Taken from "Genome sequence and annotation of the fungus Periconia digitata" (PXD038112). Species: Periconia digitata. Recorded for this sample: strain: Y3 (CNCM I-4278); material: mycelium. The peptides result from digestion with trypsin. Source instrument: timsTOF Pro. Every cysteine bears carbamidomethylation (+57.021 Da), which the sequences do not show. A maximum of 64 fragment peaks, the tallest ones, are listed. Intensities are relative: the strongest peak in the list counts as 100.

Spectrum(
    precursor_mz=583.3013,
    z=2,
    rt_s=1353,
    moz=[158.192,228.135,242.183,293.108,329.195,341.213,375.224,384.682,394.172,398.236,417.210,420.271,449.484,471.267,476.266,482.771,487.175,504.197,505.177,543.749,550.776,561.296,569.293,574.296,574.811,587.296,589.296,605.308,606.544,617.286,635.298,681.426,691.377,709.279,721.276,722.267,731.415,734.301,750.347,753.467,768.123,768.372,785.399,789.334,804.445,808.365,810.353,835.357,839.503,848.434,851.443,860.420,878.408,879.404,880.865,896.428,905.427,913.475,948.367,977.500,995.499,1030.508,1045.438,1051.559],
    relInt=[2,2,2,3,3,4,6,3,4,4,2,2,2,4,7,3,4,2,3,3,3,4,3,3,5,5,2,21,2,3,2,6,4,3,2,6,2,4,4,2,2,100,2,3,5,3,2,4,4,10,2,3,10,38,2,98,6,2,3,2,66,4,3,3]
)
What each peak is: 242.183 [a3], 293.108 [internal YE], 341.213 [internal LVQ], 375.224 [y3], 398.236 [b4], 476.266 [y4], 561.296 [b5], 574.296 [p-H2O^2], 587.296 [y5-H2O], 605.308 [y5], 768.372 [y6], 878.408 [y7-H2O], 879.404 [y7-NH3], 896.428 [y7], 995.499 [y8]
Likeliest peptide: GLVQYETLDK (99%)
Molecular formula: C52H84N12O18; Calculated monoisotopic mass: 1164.6027 Da; Error: -12.5 ppm; Matched intensity: 70%; Backbone bonds with an ion: 6 of 9; Protein: AAA+ ATPase domain-containing protein (PDIGIT_LOCUS3555, A0A9W4XG69); Taxon: Periconia digitata